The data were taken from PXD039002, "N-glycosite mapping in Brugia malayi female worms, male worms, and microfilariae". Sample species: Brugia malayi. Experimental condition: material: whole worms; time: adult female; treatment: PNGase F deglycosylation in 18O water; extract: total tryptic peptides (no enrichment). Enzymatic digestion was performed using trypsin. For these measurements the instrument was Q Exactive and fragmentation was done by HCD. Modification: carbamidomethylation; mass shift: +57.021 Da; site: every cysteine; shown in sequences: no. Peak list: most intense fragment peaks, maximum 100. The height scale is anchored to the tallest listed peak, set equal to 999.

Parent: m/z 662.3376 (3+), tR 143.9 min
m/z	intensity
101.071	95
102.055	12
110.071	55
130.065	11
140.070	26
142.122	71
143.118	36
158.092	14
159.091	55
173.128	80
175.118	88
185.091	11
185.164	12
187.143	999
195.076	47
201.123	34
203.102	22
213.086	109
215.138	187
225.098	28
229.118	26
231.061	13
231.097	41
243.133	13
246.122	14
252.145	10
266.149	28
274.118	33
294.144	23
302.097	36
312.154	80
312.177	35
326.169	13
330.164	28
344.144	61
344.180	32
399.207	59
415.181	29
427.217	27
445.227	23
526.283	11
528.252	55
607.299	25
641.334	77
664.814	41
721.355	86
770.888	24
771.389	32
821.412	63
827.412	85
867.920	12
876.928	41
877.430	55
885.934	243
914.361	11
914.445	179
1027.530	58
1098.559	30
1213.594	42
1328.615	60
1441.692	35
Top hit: TIETVLDDAISWLESHR
Match probability: 99%
Other contenders: -
Molecular formula: C87H137N23O30
Source protein: Endoplasmic reticulum chaperone BIP (Bm13661, A0A0H5S5G0)
Protein's organism: Brugia malayi
Neutral mass: 1983.991 Da
Order taken from the database: T1-I2
Annotated peaks: imm. E (102.055); imm. H (110.071); y1-17 (158.092); imm. W (159.091); TV-28 internal (173.128); y1 (175.118); a2 (187.143); TV internal (201.123); ET-28 internal (203.102); ET-18 internal (213.086); b2 (215.138); SH internal (225.098); LD internal (229.118); DD internal (231.061); ET internal (231.097); IE internal (243.133); SW-28 internal (246.122); SW internal (274.118); DDA internal (302.097); ETV-18 internal (312.154); y2 (312.177); b3-18 (326.169); ETV internal (330.164); LDD internal (344.144); b3 (344.180); y3 (399.207); LDDA internal (415.181); b4-18 (427.217); b4 (445.227); b5-18 (526.283); y4 (528.252); y10^2 (607.299); y5 (641.334); y11^2 (664.814); y12^2 (721.355); y13^2 (770.888); y13^2 iso1 (771.389); y14^2 (821.412); y6 (827.412); y15-18^2 (876.928); y15-18^2 iso1 (877.430); y15^2 (885.934); y7 (914.445); y8 (1027.530); y9 (1098.559); y10 (1213.594); y11 (1328.615); y12 (1441.692)